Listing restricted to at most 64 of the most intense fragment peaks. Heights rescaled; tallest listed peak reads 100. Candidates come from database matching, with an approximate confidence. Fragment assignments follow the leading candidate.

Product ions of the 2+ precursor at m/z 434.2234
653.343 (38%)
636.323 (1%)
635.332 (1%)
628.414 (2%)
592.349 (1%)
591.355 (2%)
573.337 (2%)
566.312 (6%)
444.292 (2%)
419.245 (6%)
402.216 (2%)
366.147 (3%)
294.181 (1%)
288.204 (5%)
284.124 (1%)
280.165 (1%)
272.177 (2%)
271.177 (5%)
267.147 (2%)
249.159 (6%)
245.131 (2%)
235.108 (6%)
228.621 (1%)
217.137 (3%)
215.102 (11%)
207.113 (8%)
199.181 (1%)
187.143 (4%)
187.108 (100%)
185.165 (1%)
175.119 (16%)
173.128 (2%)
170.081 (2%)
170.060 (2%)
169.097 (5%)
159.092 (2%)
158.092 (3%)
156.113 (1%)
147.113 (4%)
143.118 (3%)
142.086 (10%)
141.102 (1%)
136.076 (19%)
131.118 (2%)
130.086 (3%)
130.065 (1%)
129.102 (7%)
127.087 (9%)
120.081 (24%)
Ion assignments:
  120.081 F immonium
  158.092 y1-NH3
  175.119 y1
  187.108 a2
  207.113 internal-SF-CO
  215.102 b2
  217.137 internal-ML-CO
  235.108 internal-SF
  245.131 internal-ML
  271.177 y2-NH3
  284.124 b3-H2O
  288.204 y2
  366.147 internal-SFM
  402.216 y3-NH3
  419.245 y3
  566.312 y4
  635.332 y5-H2O
  636.323 y5-NH3
  653.343 y5
ID: DVSFMLR, 98%
Formula: C38H62N10O11S
Calculated monoisotopic mass: 866.4320 Da
Matched intensity: 71%
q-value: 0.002
Measured neutral mass: 866.432 Da

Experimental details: Cleaved with trypsin. For these measurements the instrument was Q Exactive HF and fragmentation was done by HCD.